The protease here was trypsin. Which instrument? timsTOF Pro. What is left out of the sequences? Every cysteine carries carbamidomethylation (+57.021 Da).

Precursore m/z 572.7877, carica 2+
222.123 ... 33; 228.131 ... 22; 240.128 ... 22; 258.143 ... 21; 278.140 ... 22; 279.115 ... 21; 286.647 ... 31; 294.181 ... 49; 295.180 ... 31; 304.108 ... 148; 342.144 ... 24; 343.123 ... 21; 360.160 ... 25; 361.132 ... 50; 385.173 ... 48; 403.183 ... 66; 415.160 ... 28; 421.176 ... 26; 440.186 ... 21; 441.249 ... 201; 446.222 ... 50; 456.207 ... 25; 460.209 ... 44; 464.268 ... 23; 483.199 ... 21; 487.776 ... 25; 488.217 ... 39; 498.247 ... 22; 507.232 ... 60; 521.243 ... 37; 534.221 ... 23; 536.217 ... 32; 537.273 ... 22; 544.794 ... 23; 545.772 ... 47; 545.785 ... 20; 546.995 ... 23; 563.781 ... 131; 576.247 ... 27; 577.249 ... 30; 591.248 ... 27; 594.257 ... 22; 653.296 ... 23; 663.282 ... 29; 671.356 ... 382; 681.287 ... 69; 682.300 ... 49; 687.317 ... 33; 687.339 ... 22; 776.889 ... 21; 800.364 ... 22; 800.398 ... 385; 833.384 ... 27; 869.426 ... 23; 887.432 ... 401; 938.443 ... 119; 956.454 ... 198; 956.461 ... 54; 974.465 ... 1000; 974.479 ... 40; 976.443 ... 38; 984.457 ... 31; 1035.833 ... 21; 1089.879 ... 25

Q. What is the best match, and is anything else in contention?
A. GLSSEVMFFK - high, 99%

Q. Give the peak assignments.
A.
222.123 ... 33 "none"; 228.131 ... 22 "none"; 240.128 ... 22 "none"; 258.143 ... 21 "b3"; 278.140 ... 22 "none"; 279.115 ... 21 "int MF"; 286.647 ... 31 "none"; 294.181 ... 49 "y2"; 295.180 ... 31 "none"; 304.108 ... 148 "none"; 342.144 ... 24 "none"; 343.123 ... 21 "none"; 360.160 ... 25 "int EVM"; 361.132 ... 50 "none"; 385.173 ... 48 "none"; 403.183 ... 66 "int SSEV"; 415.160 ... 28 "none"; 421.176 ... 26 "none"; 440.186 ... 21 "none"; 441.249 ... 201 "y3"; 446.222 ... 50 "none"; 456.207 ... 25 "b5-H2O"; 460.209 ... 44 "none"; 464.268 ... 23 "none"; 483.199 ... 21 "none"; 487.776 ... 25 "none"; 488.217 ... 39 "none"; 498.247 ... 22 "none"; 507.232 ... 60 "none"; 521.243 ... 37 "none"; 534.221 ... 23 "none"; 536.217 ... 32 "none"; 537.273 ... 22 "none"; 544.794 ... 23 "none"; 545.772 ... 47 "none"; 545.785 ... 20 "none"; 546.995 ... 23 "none"; 563.781 ... 131 "prec-H2O²⁺"; 576.247 ... 27 "none"; 577.249 ... 30 "none"; 591.248 ... 27 "none"; 594.257 ... 22 "none"; 653.296 ... 23 "none"; 663.282 ... 29 "none"; 671.356 ... 382 "y5"; 681.287 ... 69 "none"; 682.300 ... 49 "none"; 687.317 ... 33 "none"; 687.339 ... 22 "none"; 776.889 ... 21 "none"; 800.364 ... 22 "none"; 800.398 ... 385 "y6"; 833.384 ... 27 "b8-H2O"; 869.426 ... 23 "y7-H2O"; 887.432 ... 401 "y7"; 938.443 ... 119 "none"; 956.454 ... 198 "y8-H2O"; 956.461 ... 54 "none"; 974.465 ... 1000 "y8"; 974.479 ... 40 "none"; 976.443 ... 38 "none"; 984.457 ... 31 "none"; 1035.833 ... 21 "none"; 1089.879 ... 25 "none"

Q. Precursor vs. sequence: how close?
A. From the calculated m/z, 572.7890, an error of -2.3 ppm follows.

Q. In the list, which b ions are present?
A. b3.

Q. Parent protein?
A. Protease-4 (SAMN05444388_101194, A0A1M5G010), residues 160 to 169 (other genes whose proteins hold it: 1).

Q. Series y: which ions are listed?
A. y2, y3, y5, y6, y7 and y8.